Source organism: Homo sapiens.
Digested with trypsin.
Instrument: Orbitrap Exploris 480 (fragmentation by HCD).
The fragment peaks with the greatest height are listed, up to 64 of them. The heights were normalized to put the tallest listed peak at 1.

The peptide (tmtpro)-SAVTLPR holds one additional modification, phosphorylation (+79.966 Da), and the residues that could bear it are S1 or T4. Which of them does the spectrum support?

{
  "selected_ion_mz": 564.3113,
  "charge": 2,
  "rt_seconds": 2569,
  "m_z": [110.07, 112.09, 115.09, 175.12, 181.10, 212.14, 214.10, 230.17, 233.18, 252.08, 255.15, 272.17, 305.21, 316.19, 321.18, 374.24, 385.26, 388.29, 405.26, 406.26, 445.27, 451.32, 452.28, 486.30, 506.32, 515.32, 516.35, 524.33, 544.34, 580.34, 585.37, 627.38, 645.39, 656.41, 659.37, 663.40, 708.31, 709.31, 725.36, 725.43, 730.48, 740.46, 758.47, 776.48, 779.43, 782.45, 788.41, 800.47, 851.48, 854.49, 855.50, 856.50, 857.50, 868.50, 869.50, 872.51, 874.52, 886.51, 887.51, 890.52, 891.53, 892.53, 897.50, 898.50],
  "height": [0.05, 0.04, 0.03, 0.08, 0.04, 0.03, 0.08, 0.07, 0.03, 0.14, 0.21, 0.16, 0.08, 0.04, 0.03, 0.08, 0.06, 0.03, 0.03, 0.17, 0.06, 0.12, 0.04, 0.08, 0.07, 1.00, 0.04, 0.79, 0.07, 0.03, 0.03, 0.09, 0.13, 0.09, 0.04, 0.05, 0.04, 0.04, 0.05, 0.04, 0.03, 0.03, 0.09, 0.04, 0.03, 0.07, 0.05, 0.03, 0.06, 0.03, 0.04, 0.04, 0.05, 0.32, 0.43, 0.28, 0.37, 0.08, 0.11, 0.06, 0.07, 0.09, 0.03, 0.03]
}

S1 is the site: (tmtpro)-S(ph)AVTLPR. S1 accounts for y4 at 486.30, y5 at 585.37 and y6 at 656.41, which T4 cannot do.

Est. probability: 0.99
Fragment assignments: 112.09: Imm-R-NH3; 175.12: y1; 255.15: y2-NH3; 272.17: y2; 305.21: tag ion; 385.26: y3; 445.27: b2-H3PO4; 486.30: y4; 515.32: precursor-H3PO4^2; 544.34: b3-H3PO4; 585.37: y5; 645.39: b4-H3PO4; 656.41: y6; 725.36: b4-H2O; 758.47: b5-H3PO4